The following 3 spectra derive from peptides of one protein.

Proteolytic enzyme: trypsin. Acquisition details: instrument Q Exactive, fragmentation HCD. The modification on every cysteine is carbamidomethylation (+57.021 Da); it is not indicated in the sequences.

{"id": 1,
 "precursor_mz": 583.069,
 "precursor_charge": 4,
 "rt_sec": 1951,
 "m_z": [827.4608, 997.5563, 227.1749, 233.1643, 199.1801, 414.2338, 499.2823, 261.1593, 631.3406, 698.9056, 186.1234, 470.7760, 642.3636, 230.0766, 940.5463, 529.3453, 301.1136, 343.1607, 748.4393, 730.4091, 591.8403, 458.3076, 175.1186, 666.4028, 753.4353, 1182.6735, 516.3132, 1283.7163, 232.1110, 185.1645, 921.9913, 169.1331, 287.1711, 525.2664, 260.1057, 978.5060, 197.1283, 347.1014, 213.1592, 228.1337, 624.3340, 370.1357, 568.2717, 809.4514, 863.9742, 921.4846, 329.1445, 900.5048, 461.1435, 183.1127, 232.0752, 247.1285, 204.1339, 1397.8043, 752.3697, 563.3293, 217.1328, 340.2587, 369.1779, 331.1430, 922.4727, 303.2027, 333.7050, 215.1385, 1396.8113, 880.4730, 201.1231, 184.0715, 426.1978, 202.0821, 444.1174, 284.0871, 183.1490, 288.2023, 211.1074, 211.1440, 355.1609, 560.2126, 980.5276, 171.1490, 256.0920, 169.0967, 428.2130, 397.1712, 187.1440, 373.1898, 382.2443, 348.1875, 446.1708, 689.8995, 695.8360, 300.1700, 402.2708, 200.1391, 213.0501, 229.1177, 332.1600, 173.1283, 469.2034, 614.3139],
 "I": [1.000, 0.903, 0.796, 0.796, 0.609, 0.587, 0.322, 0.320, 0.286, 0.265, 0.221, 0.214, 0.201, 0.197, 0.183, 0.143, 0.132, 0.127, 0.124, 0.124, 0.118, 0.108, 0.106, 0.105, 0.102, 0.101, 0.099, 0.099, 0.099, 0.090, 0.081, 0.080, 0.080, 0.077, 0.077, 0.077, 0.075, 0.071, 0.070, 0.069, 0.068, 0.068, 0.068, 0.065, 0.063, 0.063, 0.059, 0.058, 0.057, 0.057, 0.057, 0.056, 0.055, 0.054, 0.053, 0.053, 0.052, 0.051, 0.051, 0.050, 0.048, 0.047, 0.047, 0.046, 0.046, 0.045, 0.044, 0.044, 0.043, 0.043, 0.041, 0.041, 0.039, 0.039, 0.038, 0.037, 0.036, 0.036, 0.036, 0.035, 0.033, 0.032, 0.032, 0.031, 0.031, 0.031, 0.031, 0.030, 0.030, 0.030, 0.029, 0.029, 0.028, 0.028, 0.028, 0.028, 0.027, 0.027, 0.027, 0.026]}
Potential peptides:
#1 FLINDACVLTGKPFSHAGIIR (prob. 99%)
Peak annotations:
175.1186,y1+
233.1643,a2+
261.1593,b2+
287.1711,int. TGK
288.2023,y2+
301.1136,int. NDA
331.1430,int. ACV
332.1600,int. PFS
333.7050,y6++
343.1607,int. IND
347.1014,int. DAC
373.1898,int. CVL
446.1708,int. DACV
458.3076,y4+
461.1435,int. NDAC
499.2823,y9++
529.3453,y5+
563.3293,y10++
591.8403,y11++
642.3636,y12++
666.4028,y6+
689.8995,y13-H2O++
698.9056,y13++
748.4393,y14++
753.4353,y7+
863.9742,y16++
900.5048,y8+
921.4846,y17++
921.9913,y17++ 13C
978.5060,y18++
980.5276,y9-NH3+
997.5563,y9+
1182.6735,y11+
1283.7163,y12+
1396.8113,y13+
1397.8043,y13+ 13C
Probably co-isolated: LLLPVDNVVGK/2 at m/z 583.86, with y2+ 204.1339, b2+ 227.1749, y3+ 303.2027, b3+ 340.2587, y4+ 402.2708, y5+ 516.3132, y6+ 631.3406, y7+ 730.4091, y8+ 827.4608, y9+ 940.5463

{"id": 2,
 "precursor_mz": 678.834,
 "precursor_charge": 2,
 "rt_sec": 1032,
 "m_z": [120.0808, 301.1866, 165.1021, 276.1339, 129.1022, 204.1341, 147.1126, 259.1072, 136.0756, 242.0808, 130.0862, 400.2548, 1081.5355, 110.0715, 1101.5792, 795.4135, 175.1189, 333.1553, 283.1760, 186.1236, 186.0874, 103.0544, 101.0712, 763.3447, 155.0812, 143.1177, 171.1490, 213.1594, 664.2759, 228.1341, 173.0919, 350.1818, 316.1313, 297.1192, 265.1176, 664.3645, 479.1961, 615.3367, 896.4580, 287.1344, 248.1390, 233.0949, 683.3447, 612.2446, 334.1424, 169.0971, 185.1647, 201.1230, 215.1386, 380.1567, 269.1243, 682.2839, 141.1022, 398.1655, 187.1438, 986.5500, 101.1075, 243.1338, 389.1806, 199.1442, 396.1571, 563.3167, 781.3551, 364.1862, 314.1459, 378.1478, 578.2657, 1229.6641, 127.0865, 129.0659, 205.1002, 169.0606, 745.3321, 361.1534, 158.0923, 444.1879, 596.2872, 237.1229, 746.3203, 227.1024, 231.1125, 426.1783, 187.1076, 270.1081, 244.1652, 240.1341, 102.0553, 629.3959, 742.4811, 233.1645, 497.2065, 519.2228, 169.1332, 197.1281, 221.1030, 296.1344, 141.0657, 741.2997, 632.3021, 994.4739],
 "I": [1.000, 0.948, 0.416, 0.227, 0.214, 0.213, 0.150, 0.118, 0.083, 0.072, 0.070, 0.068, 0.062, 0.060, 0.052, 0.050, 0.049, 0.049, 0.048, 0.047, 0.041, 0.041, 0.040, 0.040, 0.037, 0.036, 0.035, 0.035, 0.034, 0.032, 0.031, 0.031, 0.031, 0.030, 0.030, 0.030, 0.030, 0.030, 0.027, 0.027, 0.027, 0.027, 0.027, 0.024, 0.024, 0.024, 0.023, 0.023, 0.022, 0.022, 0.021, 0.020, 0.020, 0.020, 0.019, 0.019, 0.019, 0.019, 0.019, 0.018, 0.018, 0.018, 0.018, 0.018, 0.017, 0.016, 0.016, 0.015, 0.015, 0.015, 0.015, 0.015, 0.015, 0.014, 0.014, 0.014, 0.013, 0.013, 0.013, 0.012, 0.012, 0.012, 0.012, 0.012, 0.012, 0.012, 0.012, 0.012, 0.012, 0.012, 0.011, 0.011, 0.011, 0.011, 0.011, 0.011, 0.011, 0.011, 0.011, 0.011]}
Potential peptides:
#1 FQGQTMTYVPGK (prob. 99%)
Peak annotations:
101.0712,imm(Q)
101.1075,imm(K)
120.0808,imm(F)
127.0865,int. PG-CO
129.1022,y1-H2O+
130.0862,y1-NH3+
136.0756,imm(Y)
147.1126,y1+
155.0812,int. PG
158.0923,int. QG-CO
169.1332,int. VP-CO
186.0874,int. QG
186.1236,y2-H2O+
187.1076,y2-NH3+
197.1281,int. VP
204.1341,y2+
205.1002,int. TM-CO
233.0949,int. TM
237.1229,int. TY-CO
248.1390,a2+
259.1072,b2-NH3+
265.1176,int. TY
269.1243,int. GQT-H2O
276.1339,b2+
283.1760,y3-H2O+
287.1344,int. GQT
301.1866,y3+
314.1459,int. QGQ
316.1313,b3-NH3+
333.1553,b3+
334.1424,int. TMT
361.1534,int. QTM
364.1862,int. TYV
378.1478,int. MTY-H2O
396.1571,int. MTY
400.2548,y4+
444.1879,b4-NH3+
497.2065,int. TMTY
563.3167,y5+
664.3645,y6+
795.4135,y7+
896.4580,y8+
1081.5355,y10+

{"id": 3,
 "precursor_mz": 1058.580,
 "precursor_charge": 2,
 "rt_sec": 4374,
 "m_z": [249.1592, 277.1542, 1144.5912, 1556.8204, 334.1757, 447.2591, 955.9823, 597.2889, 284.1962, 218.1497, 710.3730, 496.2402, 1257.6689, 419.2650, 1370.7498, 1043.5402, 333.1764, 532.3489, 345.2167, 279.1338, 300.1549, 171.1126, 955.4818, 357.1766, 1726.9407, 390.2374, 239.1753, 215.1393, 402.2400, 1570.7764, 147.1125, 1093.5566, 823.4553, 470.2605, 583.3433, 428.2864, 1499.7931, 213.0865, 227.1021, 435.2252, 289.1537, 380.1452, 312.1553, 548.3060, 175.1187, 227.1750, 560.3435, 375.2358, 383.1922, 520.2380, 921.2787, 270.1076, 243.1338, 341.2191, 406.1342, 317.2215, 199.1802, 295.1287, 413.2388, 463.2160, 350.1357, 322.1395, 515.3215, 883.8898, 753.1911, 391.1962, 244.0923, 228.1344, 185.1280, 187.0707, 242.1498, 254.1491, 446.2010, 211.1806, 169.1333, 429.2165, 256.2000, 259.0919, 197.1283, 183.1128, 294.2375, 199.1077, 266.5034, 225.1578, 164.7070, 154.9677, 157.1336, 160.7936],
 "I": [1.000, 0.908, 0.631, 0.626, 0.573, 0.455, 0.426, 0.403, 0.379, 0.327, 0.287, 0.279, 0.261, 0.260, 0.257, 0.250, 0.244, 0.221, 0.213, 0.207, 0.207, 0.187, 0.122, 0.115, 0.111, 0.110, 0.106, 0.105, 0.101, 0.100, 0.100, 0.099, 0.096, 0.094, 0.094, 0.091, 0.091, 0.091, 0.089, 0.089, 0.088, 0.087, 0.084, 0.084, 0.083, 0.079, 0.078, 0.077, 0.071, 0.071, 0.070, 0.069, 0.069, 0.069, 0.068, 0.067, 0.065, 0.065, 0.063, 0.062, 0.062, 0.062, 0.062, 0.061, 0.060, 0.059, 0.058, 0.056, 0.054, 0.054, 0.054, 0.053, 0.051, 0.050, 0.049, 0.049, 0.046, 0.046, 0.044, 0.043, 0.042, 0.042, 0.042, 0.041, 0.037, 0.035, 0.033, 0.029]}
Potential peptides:
#1 YLLGIGELLTGYILTYDAK (prob. 99%)
Peak annotations:
147.1125,y1+
171.1126,int. LG
187.0707,int. GE
197.1283,int. LT-H2O
199.1802,int. LL-CO
215.1393,int. LT
218.1497,y2+
227.1750,int. LL
228.1344,int. GIG
243.1338,int. EL
249.1592,a2+
277.1542,b2+
284.1962,int. LLG
300.1549,int. IGE
322.1395,int. TGY
333.1764,y3+
334.1757,int. GYI
341.2191,int. LGIG
350.1357,int. YDA
357.1766,int. GIGE
380.1452,int. TYD
390.2374,b3+
413.2388,int. IGEL
419.2650,a4+
435.2252,int. LTGY
447.2591,b4+
496.2402,y4+
532.3489,a5+
560.3435,b5+
597.2889,y5+
710.3730,y6+
823.4553,y7+
1043.5402,y9+
1144.5912,y10+
1257.6689,y11+
1370.7498,y12+
1499.7931,y13+
1556.8204,y14+

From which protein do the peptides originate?
UBA/THIF-type NAD/FAD binding protein (Cthe_2539, A3DIG2, Acetivibrio thermocellus).

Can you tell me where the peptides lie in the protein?
FLINDACVLTGKPFSHAGIIR (137-157), FQGQTMTYVPGK (158-169), YLLGIGELLTGYILTYDAK (213-231).

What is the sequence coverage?
Residues covered: 52; residues in the protein: 270; coverage: 19%.